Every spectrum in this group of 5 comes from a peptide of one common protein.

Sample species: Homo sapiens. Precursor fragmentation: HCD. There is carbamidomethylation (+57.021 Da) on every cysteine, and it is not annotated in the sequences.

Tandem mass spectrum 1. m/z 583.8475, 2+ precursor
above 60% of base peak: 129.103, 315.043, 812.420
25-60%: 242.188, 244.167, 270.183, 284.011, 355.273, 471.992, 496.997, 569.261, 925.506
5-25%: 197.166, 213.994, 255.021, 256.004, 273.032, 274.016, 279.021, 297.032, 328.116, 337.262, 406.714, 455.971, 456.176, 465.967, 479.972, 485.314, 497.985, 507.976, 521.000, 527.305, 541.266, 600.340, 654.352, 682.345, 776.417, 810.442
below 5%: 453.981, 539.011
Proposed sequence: IKLPDDQIPK
Match confidence: 99%
Peak identities: [(812.420, "y7+"), (129.103, "y1-H2O+"), (925.506, "y8+"), (242.188, "b2+"), (569.261, "int. PDDQI"), (355.273, "b3+"), (244.167, "y2+"), (456.176, "int. PDDQ"), (337.262, "b3-H2O+"), (527.305, "y9++"), (406.714, "y7++"), (600.340, "y5+"), (328.116, "int. PDD"), (485.314, "y4+"), (810.442, "b7+")]

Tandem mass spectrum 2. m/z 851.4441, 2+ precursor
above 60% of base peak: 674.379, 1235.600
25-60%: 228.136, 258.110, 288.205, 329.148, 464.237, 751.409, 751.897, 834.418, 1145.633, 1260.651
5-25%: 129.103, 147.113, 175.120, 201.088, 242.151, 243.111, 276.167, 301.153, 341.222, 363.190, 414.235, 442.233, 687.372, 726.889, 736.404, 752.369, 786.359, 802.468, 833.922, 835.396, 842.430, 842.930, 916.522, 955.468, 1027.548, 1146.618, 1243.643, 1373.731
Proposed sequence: AEGAIDTQNKPITSEK
Match confidence: 99%
Peak identities: [(674.379, "y6+"), (329.148, "b4+"), (1260.651, "y11+"), (258.110, "b3+"), (751.409, "y14++"), (1145.633, "y10+"), (464.237, "y4+"), (1373.731, "y12+"), (842.930, "precursor-NH3++"), (687.372, "y12++"), (363.190, "y3+"), (301.153, "a4+"), (243.111, "int. QN"), (201.088, "b2+"), (842.430, "precursor-H2O++"), (802.468, "y7+"), (1243.643, "y11-NH3+"), (129.103, "y1-H2O+"), (147.113, "y1+"), (242.151, "int. GAI"), (442.233, "b5+"), (414.235, "a5+"), (916.522, "y8+"), (1027.548, "y9-NH3+"), (786.359, "b8+")]

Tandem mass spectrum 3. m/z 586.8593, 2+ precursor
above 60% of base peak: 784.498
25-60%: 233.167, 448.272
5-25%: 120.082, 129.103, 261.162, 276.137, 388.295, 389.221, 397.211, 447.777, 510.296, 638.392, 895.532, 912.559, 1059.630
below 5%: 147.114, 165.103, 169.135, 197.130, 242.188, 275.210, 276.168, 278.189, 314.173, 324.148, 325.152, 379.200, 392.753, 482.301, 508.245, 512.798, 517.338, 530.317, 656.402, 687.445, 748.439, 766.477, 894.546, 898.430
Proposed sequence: IFQPVAELKK
Match confidence: 99%
Peak identities: [(784.498, "y7+"), (233.167, "a2+"), (448.272, "y8-NH3++"), (261.162, "b2+"), (447.777, "y8-H2O++"), (895.532, "y8-NH3+"), (120.082, "imm(F)"), (276.137, "int. FQ"), (389.221, "b3+"), (510.296, "int. PVAEL"), (912.559, "y8+"), (397.211, "int. PVAE"), (129.103, "y1-H2O+"), (638.392, "int. PVAELK"), (388.295, "y3+"), (1059.630, "y9+"), (894.546, "y8-H2O+"), (687.445, "y6+"), (147.114, "y1+"), (392.753, "y7++"), (275.210, "y2+"), (517.338, "y4+"), (242.188, "int. LK"), (530.317, "y9++"), (197.130, "int. PV"), (314.173, "int. AEL"), (169.135, "int. PV-CO")]

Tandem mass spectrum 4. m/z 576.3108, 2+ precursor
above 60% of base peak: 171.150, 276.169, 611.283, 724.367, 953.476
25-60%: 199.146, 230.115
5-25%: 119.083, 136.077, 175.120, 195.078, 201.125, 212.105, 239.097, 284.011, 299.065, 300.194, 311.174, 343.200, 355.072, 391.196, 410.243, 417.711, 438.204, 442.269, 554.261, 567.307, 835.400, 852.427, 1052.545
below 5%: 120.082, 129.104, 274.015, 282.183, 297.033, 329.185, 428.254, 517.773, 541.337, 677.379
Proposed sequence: VVTQLGYDTR
Match confidence: 99%
Peak identities: [(953.476, "y8+"), (276.169, "y2+"), (611.283, "y5+"), (724.367, "y6+"), (171.150, "a2+"), (199.146, "b2+"), (230.115, "int. TQ"), (852.427, "y7+"), (554.261, "y4+"), (835.400, "y7-NH3+"), (391.196, "y3+"), (175.120, "y1+"), (343.200, "int. TQL"), (1052.545, "y9+"), (300.194, "b3+"), (201.125, "int. VT"), (410.243, "b4-H2O+"), (417.711, "y7-H2O++"), (442.269, "int. VTQL"), (136.077, "imm(Y)"), (212.105, "int. TQ-H2O"), (311.174, "int. VTQ-H2O"), (567.307, "precursor-H2O++"), (517.773, "y9-H2O++"), (282.183, "b3-H2O+"), (329.185, "int. VTQ"), (541.337, "b5+"), (428.254, "b4+")]

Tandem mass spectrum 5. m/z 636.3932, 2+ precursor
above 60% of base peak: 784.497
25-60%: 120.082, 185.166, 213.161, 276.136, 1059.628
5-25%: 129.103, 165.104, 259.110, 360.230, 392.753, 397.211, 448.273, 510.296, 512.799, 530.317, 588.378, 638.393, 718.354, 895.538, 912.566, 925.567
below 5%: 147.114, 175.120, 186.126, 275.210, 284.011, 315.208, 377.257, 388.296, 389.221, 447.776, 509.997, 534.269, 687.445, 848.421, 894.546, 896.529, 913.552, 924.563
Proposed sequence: VIFQPVAELKK
Match confidence: 99%
Peak identities: [(784.497, "y7+"), (185.166, "a2+"), (213.161, "b2+"), (1059.628, "y9+"), (276.136, "int. FQ"), (120.082, "imm(F)"), (895.538, "y8-NH3+"), (510.296, "int. PVAEL"), (129.103, "y1-H2O+"), (397.211, "int. PVAE"), (448.273, "y8-NH3++"), (360.230, "b3+"), (392.753, "y7++"), (638.393, "int. PVAELK"), (530.317, "y9++"), (588.378, "y5+"), (912.566, "y8+"), (388.296, "y3+"), (147.114, "y1+"), (447.776, "y8-H2O++"), (275.210, "y2+"), (687.445, "y6+"), (389.221, "int. IFQ"), (894.546, "y8-H2O+")]

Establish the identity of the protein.
ATP-dependent 6-phosphofructokinase, platelet type (PFKP, Q01813).

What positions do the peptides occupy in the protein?
AEGAIDTQNKPITSEK (272-287), VVTQLGYDTR (292-301), IKLPDDQIPK (399-408), VIFQPVAELKK (727-737), IFQPVAELKK (728-737).

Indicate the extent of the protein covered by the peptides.
The peptides include 47 of the 784 residues of the protein (6%).